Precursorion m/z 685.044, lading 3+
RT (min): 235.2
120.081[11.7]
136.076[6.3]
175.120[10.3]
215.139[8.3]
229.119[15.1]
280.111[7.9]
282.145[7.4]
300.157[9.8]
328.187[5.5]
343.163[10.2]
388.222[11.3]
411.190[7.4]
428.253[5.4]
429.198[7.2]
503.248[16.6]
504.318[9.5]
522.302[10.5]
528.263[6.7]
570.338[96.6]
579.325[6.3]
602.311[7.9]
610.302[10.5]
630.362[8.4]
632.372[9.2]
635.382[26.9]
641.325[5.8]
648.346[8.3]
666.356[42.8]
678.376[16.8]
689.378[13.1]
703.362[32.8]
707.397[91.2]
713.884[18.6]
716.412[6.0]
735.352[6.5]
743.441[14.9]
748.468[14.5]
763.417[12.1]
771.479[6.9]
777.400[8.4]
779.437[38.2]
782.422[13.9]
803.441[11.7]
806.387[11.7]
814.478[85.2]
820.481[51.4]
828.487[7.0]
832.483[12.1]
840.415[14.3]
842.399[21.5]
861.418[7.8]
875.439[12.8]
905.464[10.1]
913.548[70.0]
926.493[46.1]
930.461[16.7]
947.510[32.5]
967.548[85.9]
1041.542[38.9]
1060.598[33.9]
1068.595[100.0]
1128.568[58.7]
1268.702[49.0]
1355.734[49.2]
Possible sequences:
* EAVEVVASSLTFLHPANLR | near certain, 98%
Modified residues: none
Theoretical neutral mass: 2052.1004 Da
Explained intensity: 43%
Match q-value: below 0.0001
Protein match: Non-specific serine/threonine protein kinase (BN1205_015350, B9Q562)
Species: Toxoplasma gondii
Neutral mass: 2052.110 Da
Labelled peaks: 175.12 y1 | 570.34 y5 | 707.40 y6 | 820.48 y7 | 967.55 y8 | 1068.60 y9 | 1268.70 y11 | 1355.73 y12 | 678.38 y12²⁺ | 713.88 y13²⁺ | 763.42 y14²⁺ | 300.16 b3 | 429.20 b4 | 528.26 b5 | 803.44 y7-NH3 | 282.15 b3-H2O | 411.19 b4-H2O | 215.14 int. LT | 328.19 int. VEV | 120.08 immonium F
Probably mixed in: LDNLVAILDINR [z=2] - 229.12 b2 | 343.16 b3 | 630.36 y5 | 743.44 y6 | 814.48 y7 | 913.55 y8

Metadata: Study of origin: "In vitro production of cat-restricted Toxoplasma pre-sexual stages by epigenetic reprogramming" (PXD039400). Species in the dataset: Homo sapiens and Toxoplasma gondii RH. Sample details: strain: RH AP2XII-1 mAID / AP2XI-2 mAID; material: infected human foreskin fibroblast cells; genotype: AP2XII-1 and AP2XI-2 conditional double knockdown (auxin-inducible degron); treatment: indole-3-acetic acid (AP2 depletion); time: 48 h; medium: DMEM with 10% fetal bovine serum. enzyme=trypsin. Instrument: Q Exactive HF.